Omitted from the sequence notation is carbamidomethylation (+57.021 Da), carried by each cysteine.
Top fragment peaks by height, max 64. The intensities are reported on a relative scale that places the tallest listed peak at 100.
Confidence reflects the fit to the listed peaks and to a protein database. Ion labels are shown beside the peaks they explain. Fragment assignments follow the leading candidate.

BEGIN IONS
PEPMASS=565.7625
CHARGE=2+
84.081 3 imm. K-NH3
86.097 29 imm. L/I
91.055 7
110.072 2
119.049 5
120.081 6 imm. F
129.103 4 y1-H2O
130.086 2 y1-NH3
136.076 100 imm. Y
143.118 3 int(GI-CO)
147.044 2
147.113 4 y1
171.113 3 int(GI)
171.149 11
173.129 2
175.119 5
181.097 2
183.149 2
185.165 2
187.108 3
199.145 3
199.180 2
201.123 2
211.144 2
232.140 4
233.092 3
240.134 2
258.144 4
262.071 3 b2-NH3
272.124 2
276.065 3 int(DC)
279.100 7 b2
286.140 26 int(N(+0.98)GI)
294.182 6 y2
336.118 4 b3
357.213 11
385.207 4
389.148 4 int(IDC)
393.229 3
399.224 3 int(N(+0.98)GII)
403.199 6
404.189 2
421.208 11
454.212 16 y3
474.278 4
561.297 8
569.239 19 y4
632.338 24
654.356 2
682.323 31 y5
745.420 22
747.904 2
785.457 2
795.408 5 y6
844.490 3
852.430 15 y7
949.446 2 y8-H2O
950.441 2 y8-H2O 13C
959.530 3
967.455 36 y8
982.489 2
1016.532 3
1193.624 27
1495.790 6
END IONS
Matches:
1. YN(+0.98)GIIDCFK - very high
PTMs: deamidation on N2
Bond coverage: 8 of 8
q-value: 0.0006
Species: Sordaria macrospora
Order not shown by the fragments: none

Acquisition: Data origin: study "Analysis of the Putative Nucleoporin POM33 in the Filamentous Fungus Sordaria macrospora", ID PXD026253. Organism: Sordaria macrospora. Sample conditions: material: mycelium; medium: biomalt maize medium (BMM), liquid; time: 3 days growth; extract: anti-TagRFP-T pulldown, in-gel tryptic digest. Protease: trypsin. What were the spectra measured on? Q Exactive HF. Processing: isotope clusters collapsed and converted to charge 1; other peaks left as measured.